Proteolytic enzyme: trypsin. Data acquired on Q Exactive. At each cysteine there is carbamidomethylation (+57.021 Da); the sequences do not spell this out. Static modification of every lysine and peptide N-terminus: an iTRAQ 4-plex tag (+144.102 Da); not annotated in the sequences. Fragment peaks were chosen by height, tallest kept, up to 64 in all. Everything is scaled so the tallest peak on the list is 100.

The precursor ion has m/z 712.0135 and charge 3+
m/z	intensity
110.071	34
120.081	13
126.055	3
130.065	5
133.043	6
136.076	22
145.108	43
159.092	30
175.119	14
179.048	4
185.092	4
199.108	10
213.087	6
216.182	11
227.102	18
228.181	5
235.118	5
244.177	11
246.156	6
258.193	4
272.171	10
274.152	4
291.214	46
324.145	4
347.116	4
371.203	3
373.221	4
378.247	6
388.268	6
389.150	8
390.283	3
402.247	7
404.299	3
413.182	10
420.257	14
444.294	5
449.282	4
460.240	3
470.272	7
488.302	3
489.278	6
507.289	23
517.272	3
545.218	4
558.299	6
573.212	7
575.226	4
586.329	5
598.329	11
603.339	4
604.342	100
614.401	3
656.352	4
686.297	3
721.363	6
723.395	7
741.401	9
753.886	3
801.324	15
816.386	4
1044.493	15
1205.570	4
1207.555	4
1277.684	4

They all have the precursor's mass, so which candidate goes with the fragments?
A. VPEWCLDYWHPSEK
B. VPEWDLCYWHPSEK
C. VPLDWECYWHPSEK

A fits best. Compare the matched b and y ions: 13 for A, 11 for B and 9 for C.

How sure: very high
Peak identities:
y4 604.342
y1 291.214
tag ion 145.108
immonium H 110.071
immonium W 159.092
y3 507.289
immonium Y 136.076
int. PE 227.102
b7 1044.493
int. PEWCLD 801.324
y2 420.257
a1 216.182
b1 244.177
int. PEW 413.182
int. PE-CO 199.108
y5 741.401
int. CLD 389.150
int. PEWC 573.212
b3 470.272
y2-H2O 402.247
y5-H2O 723.395
y3-H2O 489.278
immonium C(cam) 133.043
y4-H2O 586.329
int. HP 235.118
b4 656.352
b5 816.386
b8 1207.555
y8 1205.570
int. WC 347.116
int. WCLD 575.226
int. PS 185.092
int. WH 324.145
int. PEWCL 686.297
y5^2 371.203